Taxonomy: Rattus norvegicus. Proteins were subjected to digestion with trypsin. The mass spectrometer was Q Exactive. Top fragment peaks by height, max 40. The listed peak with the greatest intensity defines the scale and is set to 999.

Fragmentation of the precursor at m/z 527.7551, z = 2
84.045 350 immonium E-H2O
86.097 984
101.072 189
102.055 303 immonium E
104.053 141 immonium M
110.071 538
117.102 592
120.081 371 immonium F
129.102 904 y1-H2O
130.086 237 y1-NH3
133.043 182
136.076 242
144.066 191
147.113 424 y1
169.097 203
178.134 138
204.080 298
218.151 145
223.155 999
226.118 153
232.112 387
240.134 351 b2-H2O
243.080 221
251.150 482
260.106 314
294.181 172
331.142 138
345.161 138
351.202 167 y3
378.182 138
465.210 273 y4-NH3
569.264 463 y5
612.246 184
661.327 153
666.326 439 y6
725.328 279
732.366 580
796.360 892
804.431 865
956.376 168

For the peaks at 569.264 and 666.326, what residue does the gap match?
The gap is 97.062, which matches proline (P), residue mass 97.053.

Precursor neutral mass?
In daltons, 1053.496, from (m/z − 1.00728) × 2.

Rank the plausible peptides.
KEMPSMFGK - 95%
Probable second peptide in the scan: VC[Carbamidomethyl]ALM[Oxidation]SC[Carbamidomethyl]AK, 2+, precursor 528.24. Ions: y2 218.151, b2 260.106, b3 331.142, y3 378.182, y5 612.246, y6 725.328